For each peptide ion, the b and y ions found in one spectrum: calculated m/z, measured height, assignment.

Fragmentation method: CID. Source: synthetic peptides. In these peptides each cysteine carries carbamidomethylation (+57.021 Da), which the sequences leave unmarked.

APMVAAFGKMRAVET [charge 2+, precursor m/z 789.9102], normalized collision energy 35
249.108 (1) = y2 / 300.138 (7) = b3 / 348.177 (1) = y3 / 399.206 (17) = b4 / 419.214 (1) = y4 /
437.236 (1) = b9^2+ / 446.239 (1) = y8^2+ / 470.243 (17) = b5 / 541.280 (18) = b6 / 555.292 (3) = y10^2+ /
575.315 (14) = y5 / 580.807 (17) = b11^2+ / 590.811 (8) = y11^2+ / 616.326 (17) = b12^2+ / 640.345 (18) = y12^2+ /
665.860 (49) = b13^2+ / 688.349 (20) = b7 / 706.355 (36) = y6 / 730.381 (100) = b14^2+ / 745.370 (11) = b8 /
754.392 (16) = y14^2+ / 834.450 (13) = y7 / 873.465 (8) = b9 / 891.472 (55) = y8 / 1004.506 (7) = b10 /
1038.540 (48) = y9 / 1109.577 (41) = y10 / 1160.607 (7) = b11 / 1180.614 (42) = y11 / 1231.644 (3) = b12 /
1279.683 (9) = y12 / 1330.712 (5) = b13 / 1410.723 (5) = y13 / 1459.755 (1) = b14 / 1507.776 (1) = y14

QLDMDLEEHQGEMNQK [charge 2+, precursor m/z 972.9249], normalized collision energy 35
275.171 (1) = y2 / 357.177 (5) = b3 / 389.214 (10) = y3 / 486.222 (3) = y8^2+ / 488.217 (2) = b4 /
520.255 (29) = y4 / 556.240 (3) = b9^2+ / 603.244 (7) = b5 / 615.264 (6) = y10^2+ / 620.269 (2) = b10^2+ /
649.297 (15) = y5 / 671.806 (65) = y11^2+ / 706.319 (67) = y6 / 713.301 (6) = b12^2+ / 716.328 (3) = b6 /
729.320 (25) = y12^2+ / 778.821 (3) = b13^2+ / 794.840 (100) = y13^2+ / 834.377 (33) = y7 / 835.843 (17) = b14^2+ /
845.371 (9) = b7 / 852.354 (44) = y14^2+ / 899.872 (26) = b15^2+ / 908.896 (29) = y15^2+ / 971.436 (6) = y8 /
1100.479 (61) = y9 / 1111.472 (15) = b9 / 1229.521 (41) = y10 / 1239.531 (20) = b10 / 1296.552 (4) = b11 /
1342.606 (35) = y11 / 1425.595 (11) = b12 / 1457.633 (12) = y12 / 1556.636 (8) = b13 / 1588.673 (11) = y13 /
1670.678 (8) = b14 / 1703.700 (7) = y14 / 1798.737 (1) = b15 / 1816.784 (1) = y15

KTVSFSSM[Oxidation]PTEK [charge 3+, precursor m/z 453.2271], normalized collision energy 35
147.113 (4) = y1 / 165.113 (1) = b3^2+ / 230.150 (1) = b2 / 237.632 (19) = y4^2+ / 276.155 (4) = y2 /
282.163 (3) = b5^2+ / 311.149 (17) = y5^2+ / 325.679 (28) = b6^2+ / 329.218 (5) = b3 / 354.665 (39) = y6^2+ /
369.195 (12) = b7^2+ / 377.203 (3) = y3 / 398.181 (62) = y7^2+ / 416.250 (15) = b4 / 442.713 (71) = b8^2+ /
471.715 (5) = y8^2+ / 474.256 (100) = y4 / 491.239 (1) = b9^2+ / 515.232 (10) = y9^2+ / 541.763 (2) = b10^2+ /
563.319 (46) = b5 / 606.284 (19) = b11^2+ / 621.291 (25) = y5 / 650.351 (17) = b6 / 708.323 (31) = y6 /
737.383 (7) = b7 / 795.355 (13) = y7 / 884.418 (7) = b8